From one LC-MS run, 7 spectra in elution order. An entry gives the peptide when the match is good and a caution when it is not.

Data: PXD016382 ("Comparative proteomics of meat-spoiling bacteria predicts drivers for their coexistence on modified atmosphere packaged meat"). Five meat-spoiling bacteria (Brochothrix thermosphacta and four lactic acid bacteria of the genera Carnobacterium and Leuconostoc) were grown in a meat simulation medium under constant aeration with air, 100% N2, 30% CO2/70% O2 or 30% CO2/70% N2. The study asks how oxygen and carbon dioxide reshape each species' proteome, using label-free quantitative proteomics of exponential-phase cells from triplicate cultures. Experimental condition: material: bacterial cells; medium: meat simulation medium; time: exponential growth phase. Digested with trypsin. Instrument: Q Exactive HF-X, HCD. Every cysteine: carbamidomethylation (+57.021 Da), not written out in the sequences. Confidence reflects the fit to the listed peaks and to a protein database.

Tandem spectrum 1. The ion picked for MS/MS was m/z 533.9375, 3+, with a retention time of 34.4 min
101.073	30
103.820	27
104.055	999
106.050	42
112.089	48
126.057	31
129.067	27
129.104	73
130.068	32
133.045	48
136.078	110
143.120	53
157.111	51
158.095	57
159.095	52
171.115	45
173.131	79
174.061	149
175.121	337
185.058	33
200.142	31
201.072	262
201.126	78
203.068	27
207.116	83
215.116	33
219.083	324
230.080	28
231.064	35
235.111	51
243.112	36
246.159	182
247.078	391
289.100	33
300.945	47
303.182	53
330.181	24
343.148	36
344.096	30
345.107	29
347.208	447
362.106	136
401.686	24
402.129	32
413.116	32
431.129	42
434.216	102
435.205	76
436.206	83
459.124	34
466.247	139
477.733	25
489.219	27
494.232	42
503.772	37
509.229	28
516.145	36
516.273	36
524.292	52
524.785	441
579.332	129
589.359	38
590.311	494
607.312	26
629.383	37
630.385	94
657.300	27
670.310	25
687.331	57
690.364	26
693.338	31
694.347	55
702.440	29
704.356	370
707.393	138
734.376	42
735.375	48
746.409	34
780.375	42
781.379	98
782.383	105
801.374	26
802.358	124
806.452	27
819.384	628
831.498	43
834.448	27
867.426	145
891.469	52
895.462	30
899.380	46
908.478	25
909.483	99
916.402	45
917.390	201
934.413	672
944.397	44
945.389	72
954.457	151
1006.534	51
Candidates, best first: no confident match

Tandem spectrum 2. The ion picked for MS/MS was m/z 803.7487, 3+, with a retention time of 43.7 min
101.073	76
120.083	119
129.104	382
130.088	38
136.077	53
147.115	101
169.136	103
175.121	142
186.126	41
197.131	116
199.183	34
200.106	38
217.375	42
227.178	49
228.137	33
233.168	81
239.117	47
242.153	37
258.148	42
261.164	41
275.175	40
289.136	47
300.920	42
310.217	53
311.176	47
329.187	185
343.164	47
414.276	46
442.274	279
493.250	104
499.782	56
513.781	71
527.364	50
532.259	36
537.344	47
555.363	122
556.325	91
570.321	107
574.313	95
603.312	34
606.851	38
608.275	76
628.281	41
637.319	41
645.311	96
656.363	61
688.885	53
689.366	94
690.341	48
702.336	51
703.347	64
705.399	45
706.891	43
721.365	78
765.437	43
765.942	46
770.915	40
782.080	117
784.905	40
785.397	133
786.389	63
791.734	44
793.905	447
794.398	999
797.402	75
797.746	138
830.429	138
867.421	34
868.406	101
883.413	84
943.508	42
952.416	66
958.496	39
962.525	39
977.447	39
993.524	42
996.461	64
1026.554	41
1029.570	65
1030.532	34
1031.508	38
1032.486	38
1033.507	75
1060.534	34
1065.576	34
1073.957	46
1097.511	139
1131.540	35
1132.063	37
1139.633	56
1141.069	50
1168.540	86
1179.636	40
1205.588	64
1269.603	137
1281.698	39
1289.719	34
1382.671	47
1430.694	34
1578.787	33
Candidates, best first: {"KCNELGKPVITATQM[+15.9949]LDSMQK picked at isotope +1": "99%"}
Calculated mass: 2407.1909 Da | Share of listed intensity explained: 36%
Interpreted peaks: 129.10 y1-H2O | 1097.51 y9 | 797.75 p-NH3^3+ | 830.43 b7 | 1269.60 y11 | 782.08 p-CH4SO^3+ | 570.32 b10^2+ | 493.25 y4 | 868.41 y7 | 147.12 y1 | 645.31 b5 | 1168.54 y10 | 721.37 y6 | 608.28 y5 | 101.07 imm Q | 797.40 p-H2O^3+ | 1033.51 y9-CH4SO | 513.78 b9^2+ | 996.46 y8 | 703.35 y6-H2O | 656.36 b12^2+ | 1139.63 b10 | 310.22 internal PVI | 702.34 b6 | 289.14 b2 | 1382.67 y12 | 706.89 b13^2+ | 258.15 y2-NH3 | 1026.55 b9 | 628.28 b5-NH3 | 770.92 b14^2+ | 275.18 y2 | 958.50 b17^2+ | 130.09 y1-NH3 | 1132.06 y20-NH3^2+ | 1060.53 y19^2+ | 1578.79 y14

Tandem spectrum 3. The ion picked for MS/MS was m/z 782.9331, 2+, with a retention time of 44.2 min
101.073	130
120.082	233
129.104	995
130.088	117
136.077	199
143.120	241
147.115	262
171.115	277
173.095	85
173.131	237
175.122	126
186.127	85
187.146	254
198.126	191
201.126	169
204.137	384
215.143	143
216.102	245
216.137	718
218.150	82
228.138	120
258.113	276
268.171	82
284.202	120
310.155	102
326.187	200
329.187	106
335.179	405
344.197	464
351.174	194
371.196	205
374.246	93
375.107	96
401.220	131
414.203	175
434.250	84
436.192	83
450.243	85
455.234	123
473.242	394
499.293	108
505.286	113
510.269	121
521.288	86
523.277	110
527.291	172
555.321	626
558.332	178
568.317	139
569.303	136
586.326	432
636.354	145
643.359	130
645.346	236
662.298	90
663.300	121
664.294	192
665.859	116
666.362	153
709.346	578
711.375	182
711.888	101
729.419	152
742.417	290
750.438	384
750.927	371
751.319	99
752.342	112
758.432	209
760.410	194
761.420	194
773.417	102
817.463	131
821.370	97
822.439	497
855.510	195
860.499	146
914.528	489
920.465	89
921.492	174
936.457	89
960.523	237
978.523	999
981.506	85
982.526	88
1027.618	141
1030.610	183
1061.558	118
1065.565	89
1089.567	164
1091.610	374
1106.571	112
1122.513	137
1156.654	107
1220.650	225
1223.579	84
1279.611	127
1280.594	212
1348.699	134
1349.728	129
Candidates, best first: {"SKQEIGVIGM[+15.9949]AVMGK picked at isotope +1": "85%", "SKQEIGVIGMAVM[+15.9949]GK picked at isotope +1": "10%"}
The site of the modification is ambiguous.
Calculated mass: 1562.8160 Da | Share of listed intensity explained: 50%
Interpreted peaks (best match): 978.52 y10 | 129.10 y1-H2O | 216.14 b2 | 709.35 y7 | 822.44 y8 | 914.53 y10-CH4SO | 344.20 b3 | 586.33 b5 | 335.18 y3 | 473.24 b4 | 204.14 y2 | 1091.61 y11 | 742.42 b7 | 147.12 y1 | 645.35 y7-CH4SO | 1220.65 y12 | 758.43 y8-CH4SO | 371.20 internal QEI | 326.19 b3-H2O | 855.51 b8 | 198.13 b2-H2O | 558.33 a5 | 666.36 y13-H2O^2+ isotope | 568.32 b5-H2O | 569.30 b5-NH3 | 101.07 imm Q | 455.23 b4-H2O | 130.09 y1-NH3 | 665.86 y13-H2O^2+ | 505.29 y5 | 499.29 internal KQEI | 1156.65 y12-CH4SO | 773.42 p-H2O^2+ | 186.13 y2-H2O | 434.25 y4

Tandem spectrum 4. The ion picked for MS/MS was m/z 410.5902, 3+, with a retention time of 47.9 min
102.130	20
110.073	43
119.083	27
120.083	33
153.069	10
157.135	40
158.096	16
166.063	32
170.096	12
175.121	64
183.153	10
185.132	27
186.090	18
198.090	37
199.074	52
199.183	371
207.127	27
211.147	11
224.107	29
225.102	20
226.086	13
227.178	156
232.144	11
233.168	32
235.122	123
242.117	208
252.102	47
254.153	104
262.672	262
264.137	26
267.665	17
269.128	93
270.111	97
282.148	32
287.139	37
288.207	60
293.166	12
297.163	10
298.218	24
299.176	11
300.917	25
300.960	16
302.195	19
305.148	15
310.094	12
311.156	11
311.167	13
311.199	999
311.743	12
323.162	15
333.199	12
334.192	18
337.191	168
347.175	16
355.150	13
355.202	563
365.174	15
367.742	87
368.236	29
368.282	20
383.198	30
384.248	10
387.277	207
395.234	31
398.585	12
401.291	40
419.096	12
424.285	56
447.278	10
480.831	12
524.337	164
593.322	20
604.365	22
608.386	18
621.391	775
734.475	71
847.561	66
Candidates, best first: {"TN[-17.0265]AILLPHVIR": "70%"}
Interpreted peaks: 311.20 y5^2+ | 621.39 y5 | 355.20 a4 | 199.18 internal IL-CO | 262.67 y4^2+ | 242.12 a3 | 387.28 y3 | 524.34 y4 | 227.18 internal IL | 235.12 internal PH | 270.11 b3 | 367.74 y6^2+ | 734.48 y6 | 847.56 y7 | 175.12 y1 | 288.21 y2 | 424.29 y7^2+ | 199.07 b2 | 252.10 b3-H2O | 110.07 imm H | 157.14 internal AI-CO | 282.15 internal N[-17.0265]AI | 395.23 internal N[-17.0265]AIL | 383.20 b4 | 207.13 internal PH-CO | 185.13 internal AI | 298.22 internal AIL | 604.37 y5-NH3 | 334.19 internal PHV | 158.10 y1-NH3 | 480.83 y8^2+ | 211.15 internal LP | 447.28 internal LPHV | 183.15 internal LP-CO

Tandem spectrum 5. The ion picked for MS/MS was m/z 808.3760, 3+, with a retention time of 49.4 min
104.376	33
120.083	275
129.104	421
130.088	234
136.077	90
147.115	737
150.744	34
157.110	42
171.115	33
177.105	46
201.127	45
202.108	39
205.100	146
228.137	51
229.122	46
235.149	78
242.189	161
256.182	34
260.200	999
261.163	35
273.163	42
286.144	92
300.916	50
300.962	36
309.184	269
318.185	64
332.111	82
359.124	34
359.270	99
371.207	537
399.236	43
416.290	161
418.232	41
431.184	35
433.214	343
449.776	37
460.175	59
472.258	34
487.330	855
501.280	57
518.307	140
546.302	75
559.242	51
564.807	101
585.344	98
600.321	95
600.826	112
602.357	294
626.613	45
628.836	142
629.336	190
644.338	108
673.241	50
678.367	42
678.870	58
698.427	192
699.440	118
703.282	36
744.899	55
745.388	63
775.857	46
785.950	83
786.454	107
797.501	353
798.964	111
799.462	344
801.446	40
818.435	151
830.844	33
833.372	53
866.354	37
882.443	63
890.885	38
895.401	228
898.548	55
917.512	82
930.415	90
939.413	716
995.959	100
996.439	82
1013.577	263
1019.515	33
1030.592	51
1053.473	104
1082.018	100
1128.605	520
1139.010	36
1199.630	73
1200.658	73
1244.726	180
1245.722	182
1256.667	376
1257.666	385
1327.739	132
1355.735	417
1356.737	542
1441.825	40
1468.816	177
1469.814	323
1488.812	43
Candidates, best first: {"FGLDLPN[+0.9840]DTEDWHHTPEEAAK": "99%"}
Calculated mass: 2422.0713 Da | Share of listed intensity explained: 27%
Interpreted peaks: 147.12 y1 | 939.41 y16^2+ | 129.10 y1-H2O | 433.21 b4 | 120.08 imm F | 130.09 y1-NH3 | 205.10 b2 | 518.31 a5 | 644.34 y6 | 1053.47 y18^2+ | 995.96 y17^2+ | 286.14 internal GLD | 930.42 b16-NH3^2+ | 332.11 internal N[+0.9840]DT | 546.30 b5 | 318.19 b3 | 745.39 y7 | 882.44 y8 | 833.37 y14^2+ | 673.24 internal PN[+0.9840]DTED | 177.11 a2 | 775.86 y13^2+ | 201.13 y2-NH3 | 418.23 y4 | 890.89 y15^2+ | 1139.01 b20^2+

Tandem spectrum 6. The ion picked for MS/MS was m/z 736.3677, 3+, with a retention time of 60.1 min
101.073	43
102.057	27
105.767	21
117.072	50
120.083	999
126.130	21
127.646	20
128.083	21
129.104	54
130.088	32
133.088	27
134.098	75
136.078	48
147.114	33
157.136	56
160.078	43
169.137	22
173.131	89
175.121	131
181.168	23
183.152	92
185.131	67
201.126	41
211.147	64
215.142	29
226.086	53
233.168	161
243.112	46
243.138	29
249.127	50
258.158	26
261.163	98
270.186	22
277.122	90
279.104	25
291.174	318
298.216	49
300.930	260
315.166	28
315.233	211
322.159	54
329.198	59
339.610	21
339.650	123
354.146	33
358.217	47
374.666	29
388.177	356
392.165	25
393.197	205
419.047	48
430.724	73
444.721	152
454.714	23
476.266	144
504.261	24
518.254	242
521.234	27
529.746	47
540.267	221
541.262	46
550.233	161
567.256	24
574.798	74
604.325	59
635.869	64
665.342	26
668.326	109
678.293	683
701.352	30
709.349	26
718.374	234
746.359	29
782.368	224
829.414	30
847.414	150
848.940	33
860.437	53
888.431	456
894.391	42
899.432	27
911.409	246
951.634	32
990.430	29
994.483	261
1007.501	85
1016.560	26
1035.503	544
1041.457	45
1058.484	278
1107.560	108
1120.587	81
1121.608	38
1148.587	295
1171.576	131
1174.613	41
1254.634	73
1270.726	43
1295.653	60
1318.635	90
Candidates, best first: {"DRYDQPLFLFENQFAM[+15.9949]R picked at isotope +1": "90%"}
Calculated mass: 2205.0313 Da | Share of listed intensity explained: 75%
Interpreted peaks: 120.08 imm F | 678.29 b5 | 1035.50 b8 | 888.43 b7 | 388.18 b6^2+ | 1148.59 b9 | 1058.48 y8 | 994.48 y8-CH4SO | 911.41 y7 | 518.25 b8^2+ | 718.37 y6-CH4SO | 782.37 y6 | 540.27 y4 | 393.20 y3 | 233.17 internal LF-CO | 550.23 b4 | 444.72 b7^2+ | 847.41 y7-CH4SO | 476.27 y4-CH4SO | 175.12 y1 | 1171.58 y9 | 339.65 b5^2+ | 668.33 y5 | 261.16 internal LF | 183.15 internal PL-CO | 1318.64 y10 | 277.12 internal FE | 1007.50 a8 | 1120.59 a9 | 574.80 b9^2+ | 211.15 internal PL | 1295.65 b10 | 604.33 y5-CH4SO | 329.20 y3-CH4SO | 322.16 y2 | 860.44 a7 | 249.13 internal FE-CO | 136.08 imm Y | 358.22 internal PLF | 529.75 y8^2+ | 243.11 internal NQ | 1041.46 y8-NH3 | 101.07 imm Q | 894.39 y7-NH3 | 102.06 imm E | 521.23 y8-NH3^2+ | 258.16 y2-CH4SO | 279.10 internal YD

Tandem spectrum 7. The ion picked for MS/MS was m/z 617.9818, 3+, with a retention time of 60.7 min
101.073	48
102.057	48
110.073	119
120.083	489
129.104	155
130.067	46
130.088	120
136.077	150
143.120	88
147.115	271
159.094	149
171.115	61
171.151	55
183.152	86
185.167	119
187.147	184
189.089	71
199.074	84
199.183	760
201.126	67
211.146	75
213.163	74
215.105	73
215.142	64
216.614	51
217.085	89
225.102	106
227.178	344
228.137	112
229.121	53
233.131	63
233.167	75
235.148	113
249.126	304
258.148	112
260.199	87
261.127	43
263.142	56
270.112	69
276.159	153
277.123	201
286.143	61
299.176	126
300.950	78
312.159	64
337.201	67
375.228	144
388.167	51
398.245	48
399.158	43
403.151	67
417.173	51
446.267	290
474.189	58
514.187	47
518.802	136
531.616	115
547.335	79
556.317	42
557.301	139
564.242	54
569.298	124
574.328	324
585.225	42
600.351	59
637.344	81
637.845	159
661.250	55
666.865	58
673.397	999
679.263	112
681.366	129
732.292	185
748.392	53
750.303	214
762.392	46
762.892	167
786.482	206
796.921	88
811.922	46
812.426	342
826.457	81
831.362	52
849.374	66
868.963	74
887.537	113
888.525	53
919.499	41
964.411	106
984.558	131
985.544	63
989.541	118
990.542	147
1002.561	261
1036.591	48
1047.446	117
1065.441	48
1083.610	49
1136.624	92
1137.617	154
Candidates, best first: {"FEGTEDAVDTIVQAVEK picked at isotope +1": "99%"}
Calculated mass: 1849.8945 Da | Share of listed intensity explained: 57%
Interpreted peaks: 673.40 y6 | 120.08 imm F | 574.33 y5 | 249.13 a2 | 446.27 y4 | 147.12 y1 | 1002.56 y9 | 750.30 b7 | 786.48 y7 | 277.12 b2 | 732.29 b7-H2O | 187.15 internal TI-CO | 129.10 y1-H2O | 276.16 y2 | 375.23 y3 | 557.30 y5-NH3 | 984.56 y9-H2O | 299.18 internal VQA | 130.09 y1-NH3 | 185.17 internal IV-CO | 1047.45 b10-H2O | 887.54 y8 | 258.15 y2-H2O | 228.14 internal VQ | 679.26 b6 | 964.41 b9 | 217.09 internal DT | 143.12 internal AV-CO | 199.07 internal DT-H2O | 213.16 internal IV | 215.11 internal VD | 189.09 internal DT-CO | 201.13 internal VE-CO | 337.20 y6^2+ | 403.15 internal GTED | 849.37 b8 | 215.14 internal TI | 985.54 y9-NH3 | 171.12 internal AV | 286.14 internal DAV | 661.25 b6-H2O | 564.24 b5 | 229.12 internal VE | 831.36 b8-H2O | 1083.61 y10-H2O | 102.06 imm E | 101.07 imm Q | 398.25 internal VQAV | 1065.44 b10 | 556.32 y5-H2O